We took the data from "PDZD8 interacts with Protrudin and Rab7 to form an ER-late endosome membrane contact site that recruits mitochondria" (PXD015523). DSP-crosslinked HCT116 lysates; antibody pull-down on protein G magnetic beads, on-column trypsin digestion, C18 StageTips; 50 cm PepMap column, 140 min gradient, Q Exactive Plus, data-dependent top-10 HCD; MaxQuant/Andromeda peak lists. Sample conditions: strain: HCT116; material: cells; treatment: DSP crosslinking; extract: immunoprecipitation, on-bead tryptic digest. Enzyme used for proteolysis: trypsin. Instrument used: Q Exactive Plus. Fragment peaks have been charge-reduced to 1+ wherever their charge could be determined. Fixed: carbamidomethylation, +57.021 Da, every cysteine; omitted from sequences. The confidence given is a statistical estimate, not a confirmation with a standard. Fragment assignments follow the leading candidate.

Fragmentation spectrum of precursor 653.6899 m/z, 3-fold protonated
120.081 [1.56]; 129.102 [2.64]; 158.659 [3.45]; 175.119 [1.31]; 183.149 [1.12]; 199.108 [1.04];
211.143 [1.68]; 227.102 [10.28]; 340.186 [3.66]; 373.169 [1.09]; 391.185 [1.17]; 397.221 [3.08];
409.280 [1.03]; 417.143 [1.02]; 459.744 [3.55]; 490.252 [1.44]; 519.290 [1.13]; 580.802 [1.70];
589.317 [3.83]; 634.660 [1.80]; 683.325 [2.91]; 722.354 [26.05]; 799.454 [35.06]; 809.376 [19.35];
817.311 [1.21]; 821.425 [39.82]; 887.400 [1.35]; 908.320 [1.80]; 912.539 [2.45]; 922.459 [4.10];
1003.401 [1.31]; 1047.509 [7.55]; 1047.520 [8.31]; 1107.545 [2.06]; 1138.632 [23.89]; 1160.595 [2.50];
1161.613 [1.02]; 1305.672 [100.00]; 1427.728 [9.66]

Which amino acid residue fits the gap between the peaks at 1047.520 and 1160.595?
The gap comes to 113.075. The residue that fits is leucine or isoleucine (L/I), residue mass 113.084.

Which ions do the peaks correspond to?
391.185 (y3 +EDK), 490.252 (y4 +V), 589.317 (y5 +V), 799.454 (y7 +PL), 912.539 (y8 +L), 1138.632 (y10 +PE), 722.354 (b6), 821.425 (b7 +V), 459.744 (b8²⁺ +P), 1047.520 (b9 +E), 1160.595 (b10 +L), 580.802 (b10²⁺), 129.102 (y1-H2O), 373.169 (y3-H2O), 183.149 (internal LP-CO), 199.108 (internal PE-CO), 211.143 (internal LP), 227.102 (internal PE), 340.186 (internal PEL), 409.280 (internal PLVV)

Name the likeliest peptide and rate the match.
GHRIEEVPELPLVVEDK
Posterior probability: 0.99
Alternatives: none

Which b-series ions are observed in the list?
b6, b7, b8, b9 and b10.

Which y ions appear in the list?
y3, y4, y5, y7, y8 and y10.

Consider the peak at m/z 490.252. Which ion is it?
You are looking at y4 at m/z 490.252, which corresponds to the last 4 residues (VEDK), charge 1+.

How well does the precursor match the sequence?
Calculated m/z 653.6897 implies an error of +0.3 ppm.